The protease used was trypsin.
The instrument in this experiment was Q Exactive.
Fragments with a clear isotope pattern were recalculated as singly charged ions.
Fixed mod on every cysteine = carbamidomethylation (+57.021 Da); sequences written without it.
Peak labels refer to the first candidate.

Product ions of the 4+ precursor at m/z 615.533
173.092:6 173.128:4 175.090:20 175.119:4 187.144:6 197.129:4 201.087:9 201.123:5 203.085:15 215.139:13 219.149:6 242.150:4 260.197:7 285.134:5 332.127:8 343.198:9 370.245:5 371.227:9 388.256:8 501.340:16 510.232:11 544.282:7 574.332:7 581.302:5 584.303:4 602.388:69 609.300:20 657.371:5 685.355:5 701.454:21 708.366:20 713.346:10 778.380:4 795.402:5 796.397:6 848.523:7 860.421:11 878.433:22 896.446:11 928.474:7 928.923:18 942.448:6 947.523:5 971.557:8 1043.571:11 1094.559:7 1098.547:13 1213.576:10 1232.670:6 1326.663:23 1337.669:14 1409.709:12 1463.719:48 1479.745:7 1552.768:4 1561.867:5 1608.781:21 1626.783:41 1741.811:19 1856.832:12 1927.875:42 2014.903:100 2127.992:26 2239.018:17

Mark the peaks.
173.092	AE-CO internal
173.128	LS-CO internal
175.090	a2
175.119	y1
201.087	AE internal
201.123	LS internal
203.085	b2
332.127	b3
928.923	y14^2+
942.448	y7
1098.547	y8
1213.576	y9
1326.663	y10
1463.719	y11
1608.781	y12-H2O
1626.783	y12
1741.811	y13
1856.832	y14
1927.875	y15
2014.903	y16
2127.992	y17
2239.018	y18-H2O

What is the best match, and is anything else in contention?
MAELSADDYHLDRPLYYACR - almost certain, 99%

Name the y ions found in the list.
y1, y7, y8, y9, y10, y11, y12, y13, y14, y15, y16 and y17.

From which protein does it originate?
Golgi apparatus protein 1 (NEMVEDRAFT_v1g81294, A7RHA9), residues 186 to 205.

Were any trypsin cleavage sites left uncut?
Count: 0.